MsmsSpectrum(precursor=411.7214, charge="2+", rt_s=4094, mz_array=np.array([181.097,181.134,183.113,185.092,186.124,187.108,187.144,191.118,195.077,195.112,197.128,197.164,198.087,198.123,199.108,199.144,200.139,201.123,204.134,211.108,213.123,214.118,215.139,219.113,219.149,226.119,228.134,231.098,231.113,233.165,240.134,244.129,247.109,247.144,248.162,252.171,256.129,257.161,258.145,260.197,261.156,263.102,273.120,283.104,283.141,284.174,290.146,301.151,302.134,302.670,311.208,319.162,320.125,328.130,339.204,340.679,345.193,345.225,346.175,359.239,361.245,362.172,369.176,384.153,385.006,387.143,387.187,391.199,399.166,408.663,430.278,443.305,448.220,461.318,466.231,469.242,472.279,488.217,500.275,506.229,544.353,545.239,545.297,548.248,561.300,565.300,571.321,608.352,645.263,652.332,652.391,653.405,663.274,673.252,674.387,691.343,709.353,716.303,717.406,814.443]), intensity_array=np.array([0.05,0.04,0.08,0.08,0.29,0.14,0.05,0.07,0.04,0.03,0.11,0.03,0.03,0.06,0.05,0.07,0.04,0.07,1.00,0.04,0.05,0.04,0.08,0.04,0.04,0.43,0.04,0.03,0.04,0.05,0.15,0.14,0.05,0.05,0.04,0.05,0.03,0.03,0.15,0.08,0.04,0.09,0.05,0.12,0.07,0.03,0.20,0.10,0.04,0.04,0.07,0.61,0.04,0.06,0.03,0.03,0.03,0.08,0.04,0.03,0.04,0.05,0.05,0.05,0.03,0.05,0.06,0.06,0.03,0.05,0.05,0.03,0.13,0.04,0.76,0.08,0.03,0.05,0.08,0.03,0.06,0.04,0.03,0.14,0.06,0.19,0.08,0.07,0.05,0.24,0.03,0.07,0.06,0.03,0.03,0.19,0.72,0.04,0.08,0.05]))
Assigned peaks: 204.134 is y2 +GK, 319.162 is y3 +D, 466.231 is y4 +F, 565.300 is y5 +V, 652.332 is y6 +S, 709.353 is y7 +G, 258.145 is b3 +LGS, 186.124 is y2-H2O, 187.108 is y2-NH3, 301.151 is y3-H2O, 302.134 is y3-NH3, 448.220 is y4-H2O, 691.343 is y7-H2O, 346.175 is y7-H2O²⁺, 240.134 is b3-H2O, 339.204 is b4-H2O, 219.149 is int. VF-CO, 226.119 is int. GSV-H2O, 244.129 is int. GSV, 247.144 is int. VF, 263.102 is int. FD, 320.125 is int. FDG, 362.172 is int. VFD, 391.199 is int. GSVF
Candidate sequences: {"LGSVFDGK": 0.99}
Mods: none
Bonds covered: 6 of 7
Species: Chlorobaculum tepidum
Residues whose order the peaks leave open: G7-K8

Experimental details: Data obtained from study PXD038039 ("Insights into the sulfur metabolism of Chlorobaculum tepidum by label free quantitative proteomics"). The biological source of the sample is Chlorobaculum tepidum TLS. The sample: material: whole cell lysate; time: 40 hours post incubation. The peptides come from proteins digested with trypsin. Fragmentation = HCD.